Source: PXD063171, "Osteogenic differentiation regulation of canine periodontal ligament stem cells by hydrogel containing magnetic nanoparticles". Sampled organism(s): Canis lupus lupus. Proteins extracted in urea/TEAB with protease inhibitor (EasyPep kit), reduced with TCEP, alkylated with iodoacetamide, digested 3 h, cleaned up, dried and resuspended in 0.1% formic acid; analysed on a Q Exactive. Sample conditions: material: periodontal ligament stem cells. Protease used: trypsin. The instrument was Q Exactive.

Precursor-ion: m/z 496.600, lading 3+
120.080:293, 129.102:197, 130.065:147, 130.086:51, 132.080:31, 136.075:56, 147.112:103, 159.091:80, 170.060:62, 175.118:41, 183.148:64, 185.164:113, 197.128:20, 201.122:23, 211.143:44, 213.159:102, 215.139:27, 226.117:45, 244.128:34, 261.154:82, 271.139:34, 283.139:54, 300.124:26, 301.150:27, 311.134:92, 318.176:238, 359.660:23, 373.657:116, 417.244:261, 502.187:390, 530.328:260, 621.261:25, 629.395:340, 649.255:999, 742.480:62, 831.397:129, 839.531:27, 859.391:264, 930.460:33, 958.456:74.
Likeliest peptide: DRDDFPIVLVGNK, 99%
Molecular formula: C66H106N18O21
Share of listed intensity explained: 86%
Backbone bonds with an ion: 9 of 12
Protein's organism: Canis lupus
Stretches of unproven order: D1-D4
What each peak is: 147.112 = y1 +K | 261.154 = y2 +N | 318.176 = y3 +G | 417.244 = y4 +V | 530.328 = y5 +L | 629.395 = y6 +V | 742.480 = y7 +I | 839.531 = y8 +P | 502.187 = b4 | 649.255 = b5 +F | 373.657 = b6 2+ +P | 859.391 = b7 +I | 958.456 = b8 +V | 129.102 = y1-H2O | 130.086 = y1-NH3 | 244.128 = y2-NH3 | 301.150 = y3-NH3 | 621.261 = a5 | 831.397 = a7 | 930.460 = a8 | 183.148 = int(PI-CO) | 185.164 = int(IV-CO) | 211.143 = int(PI) | 213.159 = int(IV) | 271.139 = int(VGN) | 120.080 = imm. F